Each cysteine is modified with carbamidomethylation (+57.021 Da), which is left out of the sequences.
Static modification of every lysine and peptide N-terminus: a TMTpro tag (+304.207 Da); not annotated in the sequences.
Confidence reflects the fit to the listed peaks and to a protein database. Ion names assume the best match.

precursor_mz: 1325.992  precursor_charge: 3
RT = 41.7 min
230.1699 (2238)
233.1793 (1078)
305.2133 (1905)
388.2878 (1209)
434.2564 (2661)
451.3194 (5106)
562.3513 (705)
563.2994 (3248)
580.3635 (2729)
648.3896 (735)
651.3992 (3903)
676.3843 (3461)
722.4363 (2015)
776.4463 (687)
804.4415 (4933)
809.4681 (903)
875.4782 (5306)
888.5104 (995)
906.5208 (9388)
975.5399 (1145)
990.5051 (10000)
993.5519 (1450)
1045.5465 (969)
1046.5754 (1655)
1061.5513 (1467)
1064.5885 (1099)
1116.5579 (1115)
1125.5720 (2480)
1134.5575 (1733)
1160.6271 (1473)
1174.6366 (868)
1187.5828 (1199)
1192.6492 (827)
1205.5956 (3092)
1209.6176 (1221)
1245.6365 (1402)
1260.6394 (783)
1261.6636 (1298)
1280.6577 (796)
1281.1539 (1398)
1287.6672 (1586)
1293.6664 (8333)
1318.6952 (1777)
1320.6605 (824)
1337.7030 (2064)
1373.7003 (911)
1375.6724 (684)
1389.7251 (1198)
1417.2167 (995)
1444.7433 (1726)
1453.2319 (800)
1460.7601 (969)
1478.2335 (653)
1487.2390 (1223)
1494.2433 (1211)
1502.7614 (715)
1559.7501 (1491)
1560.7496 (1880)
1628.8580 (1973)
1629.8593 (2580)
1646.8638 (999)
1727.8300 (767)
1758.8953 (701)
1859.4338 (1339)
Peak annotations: y1 = 451.32 | y2 = 580.36 | y3 = 651.40 | y4 = 722.44 | y5 = 809.47 | y6 = 906.52 | y7 = 993.55 | y8 = 1064.59 | y10 = 1192.65 | b1 = 434.26 | b2 = 563.30 | b3 = 676.38 | b4 = 804.44 | b5 = 875.48 | b6 = 990.51 | b8 = 1134.56 | b9 = 1205.60 | b13 = 1559.75 | b16++ = 1125.57 | b18++ = 1209.62 | b20++ = 1280.66 | y2-H2O = 562.35 | y6-H2O = 888.51 | y7-H2O = 975.54 | y8-H2O = 1046.58 | y10-H2O = 1174.64 | y11-H3PO4 = 1261.66 | y12-H3PO4 = 1318.70 | y13-H3PO4 = 1389.73 | y14-H3PO4 = 1460.76 | y16-H3PO4 = 1628.86 | b8-H2O = 1116.56 | b9-H2O = 1187.58 | a3 = 648.39 | a4 = 776.45 | cleaved tag = 305.21 | b20++ 13C = 1281.15 | b13 13C = 1560.75 | y16-H3PO4 13C = 1629.86
Call: EELQAN[Deamidated]GSAPAADKEEPAAAGS[Phospho]GAASPSAAEK [90%]
Modifications: deamidation on N6 and phosphorylation on S22
Protein match: Myristoylated alanine-rich C-kinase substrate (MARCKS, P29966)
Residues: 56-87
Protein's organism: Homo sapiens
Stretches of unproven order: G7-S8, P10-D13, K14-E16, P17-A18, G21-S22, G23-A24

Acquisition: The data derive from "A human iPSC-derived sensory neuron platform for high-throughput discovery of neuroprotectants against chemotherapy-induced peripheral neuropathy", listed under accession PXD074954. This sample is of Homo sapiens origin. Sample conditions: run type: fraction series; extract: Fe-NTA phosphopeptide enrichment; fraction: 7. The peptides come from proteins digested with trypsin. The instrument in this experiment was Orbitrap Ascend; ions were fragmented by HCD.